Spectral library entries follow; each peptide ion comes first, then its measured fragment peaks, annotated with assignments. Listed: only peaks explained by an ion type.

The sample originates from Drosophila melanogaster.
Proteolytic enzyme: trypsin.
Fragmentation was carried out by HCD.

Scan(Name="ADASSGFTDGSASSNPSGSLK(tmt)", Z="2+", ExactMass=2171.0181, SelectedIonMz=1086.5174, mz=[120.081, 159.077, 177.103, 187.072, 205.098, 217.082, 230.171, 249.124, 256.093, 258.109, 274.104, 292.130, 306.145, 327.130, 329.146, 331.125, 345.141, 376.276, 393.177, 414.161, 471.184, 489.361, 576.393, 618.253, 633.414, 636.264, 720.447, 799.489, 817.500, 914.516, 931.543, 1018.575, 1105.607, 1176.644, 1263.676, 1320.698, 1435.726, 1536.773], intensity=[152, 64, 34, 85, 30, 21, 191, 31, 36, 71, 49, 34, 29, 39, 25, 27, 24, 345, 20, 32, 35, 151, 115, 28, 229, 21, 113, 73, 999, 31, 167, 154, 226, 138, 54, 122, 78, 87], label=["imm F", "a2", "internal GF-CO", "b2", "internal GF", "internal TD", "intact tag", "internal FT", "internal DAS-H2O", "b3", "internal DAS", "internal SGF", "internal GFT", "b4-H2O", "internal PSGS", "internal DGSA", "b4", "y1", "internal SGFT", "b5-H2O", "b6-H2O", "y2", "y3", "b7-H2O", "y4", "b7", "y5", "y6-H2O", "y6", "y7-NH3", "y7", "y8", "y9", "y10", "y11", "y12", "y13", "y14"])
Confidence: 99%

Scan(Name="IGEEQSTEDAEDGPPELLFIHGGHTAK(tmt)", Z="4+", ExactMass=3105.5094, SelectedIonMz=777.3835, mz=[110.072, 120.081, 155.082, 159.077, 171.113, 187.072, 199.108, 227.103, 230.171, 240.099, 258.109, 316.115, 324.156, 340.188, 376.277, 447.314, 453.272, 468.766, 525.308, 548.362, 550.321, 582.670, 598.843, 600.341, 655.385, 685.423, 711.927, 742.445, 799.465, 824.975, 873.502, 936.524, 1049.609, 1196.677], intensity=[530, 167, 169, 153, 163, 309, 145, 518, 539, 131, 133, 290, 158, 426, 364, 370, 159, 547, 150, 533, 163, 163, 262, 181, 181, 250, 255, 323, 999, 460, 171, 939, 260, 241], label=["imm H", "imm F", "internal GP", "internal GE-CO", "b2", "internal GE", "internal PE-CO", "internal PE", "intact tag", "internal EQ-H2O", "internal EQ", "internal GEE", "internal PPE", "internal PEL", "y1", "y2", "internal PELL", "y7 2+", "y8 2+", "y3", "y13 3+", "y14 3+", "y9 2+", "internal PELLF", "y10 2+", "y4", "y11 2+", "y5", "y6", "y13 2+", "y14 2+", "y7", "y8", "y9"])
Confidence: 99%

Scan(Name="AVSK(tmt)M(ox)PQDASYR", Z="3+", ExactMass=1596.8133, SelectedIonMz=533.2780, mz=[112.087, 136.076, 143.118, 158.093, 171.113, 175.119, 230.171, 240.135, 341.146, 408.189, 418.700, 496.253, 511.947, 592.334, 611.281, 722.312, 739.337, 762.444, 836.392], intensity=[123, 562, 999, 163, 352, 472, 917, 112, 126, 74, 143, 586, 225, 171, 304, 153, 181, 64, 650], label=["imm R-NH3", "imm Y", "a2", "y1-NH3", "b2", "y1", "intact tag", "b3-H2O", "internal PQD", "y3-NH3", "y7 2+", "y4", "p-CH4SO 3+", "internal SK(tmt)M(ox)", "y5", "y6-NH3", "y6", "b5", "y7"])
Confidence: 99%

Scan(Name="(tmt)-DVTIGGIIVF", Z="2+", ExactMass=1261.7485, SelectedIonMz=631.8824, mz=[120.081, 166.086, 230.170, 265.155, 345.197, 416.271, 444.266, 517.319, 527.303, 545.314, 640.388, 658.399, 715.419, 744.445, 772.440, 857.528, 885.525], intensity=[256, 110, 172, 49, 300, 79, 222, 60, 187, 500, 100, 195, 400, 70, 999, 105, 134], label=["imm F", "y1", "intact tag", "y2", "b1", "a2", "b2", "a3", "b3-H2O", "b3", "b4-H2O", "b4", "b5", "a6", "b6", "a7", "b7"])
Confidence: 99%

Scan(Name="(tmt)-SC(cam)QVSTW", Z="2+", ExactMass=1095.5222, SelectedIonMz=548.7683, mz=[159.092, 161.092, 171.077, 189.087, 205.097, 230.170, 289.207, 306.145, 317.203, 449.240, 459.224, 477.234, 577.298, 605.293, 676.366, 704.361, 763.398, 773.383, 791.393], intensity=[317, 60, 75, 69, 464, 191, 39, 153, 187, 145, 40, 551, 483, 999, 311, 282, 136, 155, 153], label=["imm W", "internal ST-CO", "internal ST-H2O", "internal ST", "y1", "intact tag", "a1", "y2", "b1", "a2", "b2-H2O", "b2", "a3", "b3", "a4", "b4", "a5", "b5-H2O", "b5"])
Confidence: 99%

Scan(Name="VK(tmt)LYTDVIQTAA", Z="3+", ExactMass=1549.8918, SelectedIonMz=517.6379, mz=[136.076, 161.092, 230.170, 316.151, 362.135, 380.146, 457.335, 466.277, 475.283, 570.419, 733.483, 949.558, 1048.629], intensity=[999, 142, 479, 84, 50, 66, 381, 44, 42, 259, 46, 174, 47], label=["imm Y", "y2", "intact tag", "internal TDV", "internal YTD-H2O", "internal YTD", "b2", "b6-H2O 2+", "b6 2+", "b3", "b4", "b6", "b7"])
Confidence: 99%